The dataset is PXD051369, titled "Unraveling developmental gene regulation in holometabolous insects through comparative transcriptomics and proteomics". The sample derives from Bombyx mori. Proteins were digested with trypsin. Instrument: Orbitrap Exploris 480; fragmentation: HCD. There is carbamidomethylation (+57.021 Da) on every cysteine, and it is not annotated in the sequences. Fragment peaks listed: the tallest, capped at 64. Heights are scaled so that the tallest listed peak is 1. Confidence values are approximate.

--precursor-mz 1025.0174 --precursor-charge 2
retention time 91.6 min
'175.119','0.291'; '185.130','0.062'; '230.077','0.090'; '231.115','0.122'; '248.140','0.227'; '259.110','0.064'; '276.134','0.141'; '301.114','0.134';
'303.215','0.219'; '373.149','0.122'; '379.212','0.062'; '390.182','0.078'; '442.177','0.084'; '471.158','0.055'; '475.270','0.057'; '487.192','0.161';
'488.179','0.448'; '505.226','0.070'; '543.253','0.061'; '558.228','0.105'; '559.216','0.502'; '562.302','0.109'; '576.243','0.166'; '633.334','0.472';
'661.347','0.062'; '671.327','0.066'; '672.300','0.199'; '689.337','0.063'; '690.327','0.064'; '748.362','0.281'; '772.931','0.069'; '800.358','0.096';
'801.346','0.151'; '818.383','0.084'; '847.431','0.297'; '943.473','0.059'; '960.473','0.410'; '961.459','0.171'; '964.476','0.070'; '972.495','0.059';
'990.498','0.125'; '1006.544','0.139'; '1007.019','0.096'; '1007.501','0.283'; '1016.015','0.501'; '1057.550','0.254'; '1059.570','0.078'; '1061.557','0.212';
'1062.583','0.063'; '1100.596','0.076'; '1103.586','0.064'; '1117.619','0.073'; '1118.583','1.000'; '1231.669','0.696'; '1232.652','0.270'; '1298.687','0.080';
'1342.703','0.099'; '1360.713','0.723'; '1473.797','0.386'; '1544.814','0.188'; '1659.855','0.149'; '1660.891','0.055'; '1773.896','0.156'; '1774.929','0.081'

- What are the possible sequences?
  {"QFNDALELGTIVN(+0.98)ASGDRK": "99%"}

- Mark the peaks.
    303.215 y2
  475.270 y4
  562.302 y5
  633.334 y6
  748.362 y7
  847.431 y8
  1061.557 y10
  1118.583 y11
  1231.669 y12
  1360.713 y13
  1473.797 y14
  1544.814 y15
  772.931 y15 2+
  1659.855 y16
  1773.896 y17
  276.134 b2
  390.182 b3
  576.243 b5
  689.337 b6
  818.383 b7
  943.473 y9-NH3
  1342.703 y13-H2O
  259.110 b2-NH3
  373.149 b3-NH3
  487.192 b4-H2O
  488.179 b4-NH3
  558.228 b5-H2O
  559.216 b5-NH3
  671.327 b6-H2O
  672.300 b6-NH3
  800.358 b7-H2O
  801.346 b7-NH3
  248.140 a2
  1016.015 precursor-H2O 2+
  185.130 int AL
  230.077 int ND
  301.114 int NDA

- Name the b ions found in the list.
  b2, b3, b5, b6 and b7.

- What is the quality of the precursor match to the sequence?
  The theoretical value, m/z 1025.0160, yields a relative error of +1.4 ppm.

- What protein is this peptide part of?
  Low molecular mass lipoprotein PBMHPC-23 (P09338), residues 224 to 242 (shared; other genes: 2).